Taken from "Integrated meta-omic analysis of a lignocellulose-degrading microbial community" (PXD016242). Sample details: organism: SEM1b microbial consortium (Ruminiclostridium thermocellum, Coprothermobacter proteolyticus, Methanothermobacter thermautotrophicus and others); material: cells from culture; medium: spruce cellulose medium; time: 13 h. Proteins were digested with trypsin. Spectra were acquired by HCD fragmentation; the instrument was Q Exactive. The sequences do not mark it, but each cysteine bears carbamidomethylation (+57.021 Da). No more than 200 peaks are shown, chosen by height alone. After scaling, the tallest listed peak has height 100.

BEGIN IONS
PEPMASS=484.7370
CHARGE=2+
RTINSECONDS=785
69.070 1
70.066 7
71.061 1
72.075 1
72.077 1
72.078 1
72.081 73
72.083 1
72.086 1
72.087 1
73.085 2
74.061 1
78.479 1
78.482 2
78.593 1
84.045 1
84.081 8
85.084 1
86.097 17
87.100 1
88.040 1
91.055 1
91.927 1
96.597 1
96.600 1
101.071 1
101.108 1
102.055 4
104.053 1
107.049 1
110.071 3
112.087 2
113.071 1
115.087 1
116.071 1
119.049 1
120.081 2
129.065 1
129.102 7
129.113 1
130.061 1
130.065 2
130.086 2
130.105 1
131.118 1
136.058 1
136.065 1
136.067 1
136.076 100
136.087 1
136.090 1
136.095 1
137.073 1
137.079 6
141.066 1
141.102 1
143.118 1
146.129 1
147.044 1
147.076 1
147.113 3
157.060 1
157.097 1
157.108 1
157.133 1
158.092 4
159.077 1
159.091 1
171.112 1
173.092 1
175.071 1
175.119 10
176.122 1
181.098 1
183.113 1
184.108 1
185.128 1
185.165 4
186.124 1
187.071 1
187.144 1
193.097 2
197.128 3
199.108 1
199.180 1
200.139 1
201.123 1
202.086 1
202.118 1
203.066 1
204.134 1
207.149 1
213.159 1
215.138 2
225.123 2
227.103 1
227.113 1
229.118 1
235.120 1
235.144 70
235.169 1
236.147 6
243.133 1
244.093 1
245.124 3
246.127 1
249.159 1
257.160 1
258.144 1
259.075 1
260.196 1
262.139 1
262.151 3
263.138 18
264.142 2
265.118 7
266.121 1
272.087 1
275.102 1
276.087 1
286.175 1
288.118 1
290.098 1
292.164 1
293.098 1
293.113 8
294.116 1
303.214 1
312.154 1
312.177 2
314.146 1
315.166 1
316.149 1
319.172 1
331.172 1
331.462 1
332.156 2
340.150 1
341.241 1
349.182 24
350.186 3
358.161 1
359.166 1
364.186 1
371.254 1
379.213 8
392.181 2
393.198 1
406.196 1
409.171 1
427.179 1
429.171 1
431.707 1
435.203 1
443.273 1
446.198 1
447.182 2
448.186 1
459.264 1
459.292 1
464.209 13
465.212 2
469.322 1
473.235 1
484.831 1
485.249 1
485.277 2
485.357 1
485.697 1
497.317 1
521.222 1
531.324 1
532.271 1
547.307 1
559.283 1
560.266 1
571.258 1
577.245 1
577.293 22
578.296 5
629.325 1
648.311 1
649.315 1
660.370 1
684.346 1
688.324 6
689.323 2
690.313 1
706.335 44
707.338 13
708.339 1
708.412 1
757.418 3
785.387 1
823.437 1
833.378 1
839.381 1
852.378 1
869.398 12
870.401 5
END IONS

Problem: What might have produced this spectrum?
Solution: VYELDSSR, 99%

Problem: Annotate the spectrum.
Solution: y1 175.119 | y2 262.151 | y3 349.182 | y4 464.209 | y5 577.293 | y6 706.335 | y7 869.398 | y7^2 435.203 | b2 263.138 | b3 392.181 | y1-H2O 157.108 | y1-NH3 158.092 | y3-H2O 331.172 | y3-NH3 332.156 | y4-H2O 446.198 | y4-NH3 447.182 | y5-H2O 559.283 | y5-NH3 560.266 | y6-H2O 688.324 | y7-NH3 852.378 | a2 235.144 | a3 364.186 | SS-CO internal 147.076 | SS-H2O internal 157.060 | SS internal 175.071 | LD-CO internal 201.123 | DS internal 203.066 | EL-CO internal 215.138 | EL-H2O internal 225.123 | LD internal 229.118 | EL internal 243.133 | YE-CO internal 265.118 | DSS-H2O internal 272.087 | YE-H2O internal 275.102 | DSS internal 290.098 | YE internal 293.113 | LDS internal 316.149 | ELD-H2O internal 340.150 | ELD internal 358.161 | YEL internal 406.196 | YELD internal 521.222 | immonium V 72.081 | immonium E-H2O 84.045 | immonium L/I 86.097 | immonium D 88.040 | immonium E 102.055 | immonium R-NH3 112.087 | immonium R 129.113 | immonium Y 136.076 | immonium L/I isotope 87.100 | y1 isotope 176.122 | a2 isotope 236.147 | b2 isotope 264.142 | YE-CO internal isotope 266.121 | YE internal isotope 294.116 | y3 isotope 350.186 | y4-NH3 isotope 448.186 | y4 isotope 465.212 | y5 isotope 578.296 | y6-H2O isotope 689.323 | y6 isotope 707.338 | y6 2nd isotope 708.339 | y7 isotope 870.401